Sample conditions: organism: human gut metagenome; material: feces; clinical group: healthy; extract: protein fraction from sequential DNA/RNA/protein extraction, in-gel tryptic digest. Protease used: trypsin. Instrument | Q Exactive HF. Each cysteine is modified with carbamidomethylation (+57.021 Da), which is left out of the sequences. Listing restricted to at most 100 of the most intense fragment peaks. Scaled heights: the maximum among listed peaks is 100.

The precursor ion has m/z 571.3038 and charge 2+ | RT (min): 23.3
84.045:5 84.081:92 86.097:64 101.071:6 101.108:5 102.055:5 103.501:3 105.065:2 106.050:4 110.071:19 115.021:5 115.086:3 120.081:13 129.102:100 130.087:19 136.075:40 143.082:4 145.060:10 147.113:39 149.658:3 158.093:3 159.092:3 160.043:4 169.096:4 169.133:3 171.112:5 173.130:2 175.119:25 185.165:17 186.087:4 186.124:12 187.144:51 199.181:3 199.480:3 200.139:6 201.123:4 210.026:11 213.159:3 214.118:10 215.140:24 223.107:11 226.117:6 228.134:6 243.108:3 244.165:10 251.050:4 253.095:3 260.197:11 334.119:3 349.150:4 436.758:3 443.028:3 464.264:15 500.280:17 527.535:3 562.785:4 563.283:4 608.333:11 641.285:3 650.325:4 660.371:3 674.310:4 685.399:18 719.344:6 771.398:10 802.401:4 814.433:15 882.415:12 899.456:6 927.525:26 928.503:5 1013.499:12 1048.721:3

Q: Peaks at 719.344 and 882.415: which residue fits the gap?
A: Measured gap 163.071 versus residue mass 163.063: a match to tyrosine (Y).

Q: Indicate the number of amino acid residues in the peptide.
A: 9 residues.

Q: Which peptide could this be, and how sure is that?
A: KNQYGQYLK
Confidence: almost certain

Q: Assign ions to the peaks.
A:
- 84.045: Q-NH3 immonium
- 84.081: K-NH3 immonium
- 86.097: L/I immonium
- 101.071: Q immonium
- 101.108: a(1)
- 129.102: y(1)-H2O
- 130.087: y(1)-NH3
- 136.075: Y immonium
- 147.113: y(1)
- 226.117: b(2)-NH3
- 260.197: y(2)
- 349.150: internal-QYG
- 562.785: precursor-NH3^2
- 563.283: precursor-NH3^2+i
- 608.333: y(5)
- 719.344: b(6)
- 771.398: y(6)
- 882.415: b(7)
- 899.456: y(7)
- 1013.499: y(8)